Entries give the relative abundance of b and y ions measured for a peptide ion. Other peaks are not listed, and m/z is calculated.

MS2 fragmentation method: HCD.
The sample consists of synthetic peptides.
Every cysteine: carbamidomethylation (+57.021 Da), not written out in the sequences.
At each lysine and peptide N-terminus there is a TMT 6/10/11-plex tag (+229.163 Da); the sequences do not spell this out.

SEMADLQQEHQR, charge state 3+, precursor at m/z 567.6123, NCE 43
175.119; 24 [y1] / 220.622; 5 [y3²⁺] / 303.178; 12 [y2] / 317.202; 9 [b1] / 440.236; 21 [y3] / 446.245; 47 [b2] / 569.279; 16 [y4] / 577.285; 42 [b3] /
648.322; 19 [b4] / 697.338; 20 [y5] / 763.349; 100 [b5] / 825.396; 10 [y6] / 876.433; 8 [b6] / 938.480; 2 [y7] / 1004.492; 4 [b7]

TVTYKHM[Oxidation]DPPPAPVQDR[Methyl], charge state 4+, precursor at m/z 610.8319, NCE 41
189.135; 28 [y1] / 266.148; 6 [y4²⁺] / 304.162; 1 [y2] / 314.674; 12 [y5²⁺] / 331.218; 7 [b1] / 396.910; 16 [b6³⁺] / 398.719; 5 [y7²⁺] / 430.286; 9 [b2] /
432.220; 9 [y3] / 445.921; 6 [b7³⁺] / 447.246; 19 [y8²⁺] / 484.264; 53 [b8³⁺] / 495.772; 2 [y9²⁺] / 516.615; 7 [b9³⁺] / 526.331; 100 [b5²⁺] / 531.334; 11 [b3] /
594.861; 28 [b6²⁺] / 604.995; 2 [b12³⁺] / 628.341; 37 [y5] / 668.378; 2 [b7²⁺] / 694.397; 25 [b4] / 699.378; 11 [y6] / 725.892; 12 [b8²⁺] / 796.431; 44 [y7] /
893.484; 14 [y8] / 990.537; 14 [y9]

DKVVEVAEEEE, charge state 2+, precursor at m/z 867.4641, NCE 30
148.060; 10 [y1] / 277.103; 7 [y2] / 345.197; 16 [b1] / 406.146; 5 [y3] / 515.321; 68 [b5²⁺] / 535.188; 3 [y4] / 564.855; 78 [b6²⁺] / 600.374; 77 [b7²⁺] /
606.225; 3 [y5] / 664.895; 99 [b8²⁺] / 702.455; 3 [b2] / 705.294; 2 [y6] / 729.416; 100 [b9²⁺] / 793.938; 68 [b10²⁺] / 801.523; 5 [b3] / 900.592; 6 [b4] /
1029.635; 8 [b5] / 1128.703; 7 [b6] / 1199.740; 5 [b7] / 1328.783; 2 [b8]

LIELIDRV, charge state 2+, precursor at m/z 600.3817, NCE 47
118.086; 2 [y1] / 274.187; 65 [y2] / 343.254; 66 [b1] / 389.214; 5 [y3] / 429.258; 4 [y7²⁺] / 456.338; 36 [b2] / 502.298; 2 [y4] / 541.842; 1 [b7²⁺] /
585.381; 100 [b3] / 615.382; 11 [y5] / 698.465; 34 [b4] / 744.425; 3 [y6] / 811.549; 3 [b5] / 857.509; 6 [y7] / 926.576; 10 [b6]

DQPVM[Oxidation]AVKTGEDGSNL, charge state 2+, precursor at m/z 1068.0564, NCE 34
246.145; 2 [y2] / 345.197; 100 [b1] / 473.256; 90 [b2] / 570.308; 17 [b3] / 669.377; 29 [b4] / 672.391; 8 [b8²⁺] / 722.915; 5 [b9²⁺] / 751.426; 4 [b10²⁺] /
815.947; 6 [b11²⁺] / 816.412; 8 [b5] / 831.932; 2 [y14²⁺] / 873.461; 30 [b12²⁺] / 887.449; 7 [b6] / 901.972; 3 [b13²⁺] / 945.488; 3 [b14²⁺] / 986.518; 7 [b7] /
1002.509; 9 [b15²⁺] / 1149.595; 20 [y9] / 1248.663; 9 [y10] / 1319.700; 10 [y11] / 1662.857; 4 [y14]

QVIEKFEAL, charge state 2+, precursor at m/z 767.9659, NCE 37
132.102; 2 [y1] / 358.229; 77 [b1] / 457.297; 53 [b2] / 528.845; 35 [b5²⁺] / 570.381; 29 [b3] / 602.379; 27 [b6²⁺] / 666.900; 100 [b7²⁺] / 699.424; 30 [b4] /
702.419; 41 [b8²⁺] / 836.508; 22 [y5] / 965.551; 22 [y6] / 1078.635; 23 [y7] / 1177.703; 29 [y8]

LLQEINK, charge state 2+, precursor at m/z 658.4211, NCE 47
343.254; 100 [b1] / 376.276; 26 [y1] / 456.338; 39 [b2] / 490.319; 26 [y2] / 584.397; 29 [b3] / 603.403; 12 [y3] / 713.440; 23 [b4] / 732.445; 6 [y4] /
826.524; 3 [b5] / 860.504; 2 [y5] / 940.567; 2 [b6] / 973.588; 3 [y6]

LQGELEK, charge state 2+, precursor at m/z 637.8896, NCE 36
343.254; 100 [b1] / 376.276; 81 [y1] / 471.313; 64 [b2] / 505.318; 42 [y2] / 528.334; 12 [b3] / 618.402; 47 [y3] / 657.377; 63 [b4] / 747.445; 15 [y4] /
770.461; 39 [b5] / 804.466; 81 [y5] / 899.504; 43 [b6] / 932.525; 77 [y6]

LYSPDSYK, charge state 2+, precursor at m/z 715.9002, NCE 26
343.254; 69 [b1] / 376.276; 22 [y1] / 506.318; 53 [b2] / 539.339; 8 [y2] / 593.350; 62 [b3] / 626.371; 100 [y3] / 741.398; 5 [y4] / 805.429; 82 [b5] /
838.451; 75 [y5] / 892.461; 6 [b6] / 925.483; 51 [y6] / 1055.525; 9 [b7] / 1088.546; 80 [y7]

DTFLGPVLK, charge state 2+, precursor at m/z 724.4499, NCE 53
345.197; 100 [b1] / 376.276; 34 [y1] / 446.245; 69 [b2] / 489.360; 18 [y2] / 588.428; 3 [y3] / 593.313; 34 [b3] / 685.481; 4 [y4] / 706.397; 9 [b4] /
742.502; 4 [y5] / 763.419; 12 [b5] / 860.472; 1 [b6]

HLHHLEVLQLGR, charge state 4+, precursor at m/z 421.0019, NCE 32
173.116; 1 [y3²⁺] / 175.119; 9 [y1] / 232.140; 19 [y2] / 309.190; 1 [b3²⁺] / 332.857; 5 [b6³⁺] / 345.224; 34 [y3] / 367.229; 5 [b1] / 377.719; 43 [b4²⁺] /
434.261; 26 [b5²⁺] / 473.283; 26 [y4] / 480.313; 7 [b2] / 498.782; 100 [b6²⁺] / 548.317; 33 [b7²⁺] / 586.367; 5 [y5] / 604.859; 4 [b8²⁺] / 617.372; 23 [b3] /
754.431; 4 [b4]

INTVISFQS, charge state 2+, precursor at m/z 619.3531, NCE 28
106.050; 1 [y1] / 234.108; 34 [y2] / 343.254; 4 [b1] / 381.177; 6 [y3] / 457.297; 2 [b2] / 468.209; 2 [y4] / 558.345; 22 [b3] / 581.293; 3 [y5] /
657.413; 79 [b4] / 770.497; 100 [b5] / 857.529; 78 [b6] / 1004.598; 25 [b7]